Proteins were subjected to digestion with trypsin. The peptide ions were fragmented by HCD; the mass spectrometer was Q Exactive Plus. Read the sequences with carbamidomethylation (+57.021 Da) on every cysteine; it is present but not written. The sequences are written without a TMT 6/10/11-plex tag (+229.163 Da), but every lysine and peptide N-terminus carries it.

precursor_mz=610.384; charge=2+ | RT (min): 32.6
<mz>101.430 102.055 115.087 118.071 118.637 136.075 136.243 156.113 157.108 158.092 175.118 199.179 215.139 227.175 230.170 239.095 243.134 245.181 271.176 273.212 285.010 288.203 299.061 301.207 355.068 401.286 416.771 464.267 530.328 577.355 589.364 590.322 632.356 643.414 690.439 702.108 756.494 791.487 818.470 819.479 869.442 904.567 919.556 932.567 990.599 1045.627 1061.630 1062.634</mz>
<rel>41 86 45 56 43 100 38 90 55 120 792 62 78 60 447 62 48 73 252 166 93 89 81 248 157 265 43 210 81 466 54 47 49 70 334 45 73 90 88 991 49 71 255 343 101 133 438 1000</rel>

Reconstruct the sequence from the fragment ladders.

Given a precursor m/z of 610.384 and a charge of 2+, the neutral mass equals 1218.753 Da.

Reading from the C-terminal end, the y series starts at water plus a proton (19.018):
y1 175.118: +156.100 = R
y2 288.203: +113.085 = L/I
y3 401.286: +113.083 = L/I
y4 530.328: +129.042 = E
y5 643.414: +113.086 = L/I
y6 756.494: +113.080 = L/I
y7 919.556: +163.062 = Y
MH+ - last y ion: 300.20 = A with the terminal +229.16

In the b series, reading runs from the N-terminus and begins at a proton (1.007):
b1 301.207: +300.200 = A with the terminal +229.16
b2 464.267: +163.060 = Y
b3 577.355: +113.088 = L/I
b4 690.439: +113.084 = L/I
b5 819.479: +129.040 = E
b6 932.567: +113.088 = L/I
Delta (MH+ - H2O - last b): 269.18 = a gap consistent with L/I + R

Answer: the peptide is AYLLELIR, with calculated mass 1218.754 Da. Caveat: nothing in these steps tells L from I.

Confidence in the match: 99%
Peak assignments: 175.12 -> y1, 288.20 -> y2, 401.29 -> y3, 530.33 -> y4, 643.41 -> y5, 756.49 -> y6, 919.56 -> y7, 301.21 -> b1, 464.27 -> b2, 577.36 -> b3, 690.44 -> b4, 819.48 -> b5, 932.57 -> b6, 157.11 -> y1-H2O, 158.09 -> y1-NH3, 271.18 -> y2-NH3, 273.21 -> a1, 791.49 -> a5, 904.57 -> a6, 199.18 -> int LL-CO, 215.14 -> int LE-CO, 227.18 -> int LL, 243.13 -> int LE, 102.06 -> imm. E, 136.08 -> imm. Y, 230.17 -> cleaved tag